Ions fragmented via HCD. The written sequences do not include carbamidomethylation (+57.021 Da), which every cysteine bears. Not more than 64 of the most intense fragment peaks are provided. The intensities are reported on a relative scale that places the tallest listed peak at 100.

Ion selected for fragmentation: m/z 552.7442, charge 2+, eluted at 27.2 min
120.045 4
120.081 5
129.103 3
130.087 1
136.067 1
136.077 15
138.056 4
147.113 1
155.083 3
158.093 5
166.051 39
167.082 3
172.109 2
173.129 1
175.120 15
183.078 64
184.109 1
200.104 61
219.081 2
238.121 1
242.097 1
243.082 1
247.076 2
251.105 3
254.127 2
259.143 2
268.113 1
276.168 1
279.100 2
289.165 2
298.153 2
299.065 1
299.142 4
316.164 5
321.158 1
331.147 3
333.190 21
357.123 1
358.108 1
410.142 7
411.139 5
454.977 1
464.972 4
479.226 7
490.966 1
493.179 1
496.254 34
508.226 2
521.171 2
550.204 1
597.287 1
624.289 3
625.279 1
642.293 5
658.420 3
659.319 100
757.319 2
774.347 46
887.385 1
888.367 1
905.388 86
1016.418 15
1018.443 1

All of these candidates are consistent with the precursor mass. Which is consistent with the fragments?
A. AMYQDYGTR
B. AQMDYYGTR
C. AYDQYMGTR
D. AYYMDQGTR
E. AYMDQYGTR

B = AQMDYYGTR.

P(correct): 99%
What each peak is: 136.077 imm. Y, 158.093 y1-NH3, 172.109 a2, 175.120 y1, 183.078 b2-NH3, 200.104 b2, 219.081 int. MD-CO, 247.076 int. MD, 251.105 int. DY-CO, 259.143 y2-NH3, 276.168 y2, 279.100 int. DY, 316.164 y3-NH3, 321.158 y5-H2O 2+, 331.147 b3, 333.190 y3, 410.142 int. MDY, 479.226 y4-NH3, 496.254 y4, 508.226 y8-H2O 2+, 642.293 y5-NH3, 659.319 y5, 757.319 y6-NH3, 774.347 y6, 887.385 y7-H2O, 888.367 y7-NH3, 905.388 y7, 1016.418 y8-NH3